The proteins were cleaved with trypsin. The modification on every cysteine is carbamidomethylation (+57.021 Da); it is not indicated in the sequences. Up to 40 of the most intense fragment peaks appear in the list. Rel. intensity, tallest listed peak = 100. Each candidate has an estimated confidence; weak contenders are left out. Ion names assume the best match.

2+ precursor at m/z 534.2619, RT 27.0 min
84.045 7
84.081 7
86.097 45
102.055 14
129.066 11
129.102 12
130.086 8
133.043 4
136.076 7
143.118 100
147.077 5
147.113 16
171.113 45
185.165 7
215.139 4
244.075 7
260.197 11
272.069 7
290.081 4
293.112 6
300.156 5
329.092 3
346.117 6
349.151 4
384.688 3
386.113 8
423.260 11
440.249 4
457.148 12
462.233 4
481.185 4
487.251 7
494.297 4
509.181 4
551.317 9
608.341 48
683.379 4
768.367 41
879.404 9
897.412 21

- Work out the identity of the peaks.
  147.113: y1 +K | 260.197: y2 +L | 423.260: y3 +Y | 494.297: y4 +A | 551.317: y5 +G | 608.341: y6 +G | 768.367: y7 +C | 384.688: y7^2 | 897.412: y8 +E | 171.113: b2 +GL | 300.156: b3 +E | 129.102: y1-H2O | 130.086: y1-NH3 | 879.404: y8-H2O | 143.118: a2 | 129.066: internal GA | 272.069: internal EC-H2O | 290.081: internal EC | 346.117: internal CGGA | 349.151: internal GGAY | 84.045: imm E-H2O | 84.081: imm K-NH3 | 86.097: imm L/I | 102.055: imm E | 133.043: imm C(cam) | 136.076: imm Y

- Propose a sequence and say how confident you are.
  GLECGGAYLK [firm]

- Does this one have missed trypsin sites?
  Count: 0.

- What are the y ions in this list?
  y1, y2, y3, y4, y5, y6, y7 and y8.